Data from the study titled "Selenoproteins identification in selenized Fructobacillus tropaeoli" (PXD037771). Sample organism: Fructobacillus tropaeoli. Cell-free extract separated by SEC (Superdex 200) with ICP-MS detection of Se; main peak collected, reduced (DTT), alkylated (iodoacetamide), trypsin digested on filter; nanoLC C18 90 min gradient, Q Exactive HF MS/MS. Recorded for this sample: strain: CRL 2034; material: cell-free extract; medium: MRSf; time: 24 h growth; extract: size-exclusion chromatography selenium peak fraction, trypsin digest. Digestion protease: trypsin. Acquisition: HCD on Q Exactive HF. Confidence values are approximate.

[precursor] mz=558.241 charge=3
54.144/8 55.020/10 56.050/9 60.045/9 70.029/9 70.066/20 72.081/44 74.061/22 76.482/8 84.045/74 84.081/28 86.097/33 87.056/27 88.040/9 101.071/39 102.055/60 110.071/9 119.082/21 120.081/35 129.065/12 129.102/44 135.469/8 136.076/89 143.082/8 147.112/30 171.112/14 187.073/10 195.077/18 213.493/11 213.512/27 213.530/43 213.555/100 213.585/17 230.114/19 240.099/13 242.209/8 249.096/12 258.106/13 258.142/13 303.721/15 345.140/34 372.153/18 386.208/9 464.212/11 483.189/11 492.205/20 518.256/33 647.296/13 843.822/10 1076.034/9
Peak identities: 136.076 immonium Y, 84.045 immonium E-18, 102.055 immonium E, 129.102 y1-18, 101.071 immonium Q, 120.081 immonium F, 345.140 b3, 518.256 y5, 147.112 y1, 84.081 immonium K-17, 87.056 immonium N, 74.061 y1(2+), 492.205 b4, 230.114 b2, 372.153 int. NEQ, 258.142 y2-18, 647.296 y6, 464.212 a4, 386.208 y3-18, 88.040 immonium D
First choice: TQDFYNEQEGGQEK [fairly high]
PTMs: none
Formula: C70H101N19O29
Monoisotopic mass: 1671.7013 Da
Share of listed intensity explained: 54%
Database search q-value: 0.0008
Residues whose order the peaks leave open: T1-Q2, Y5-Q8, G10-E13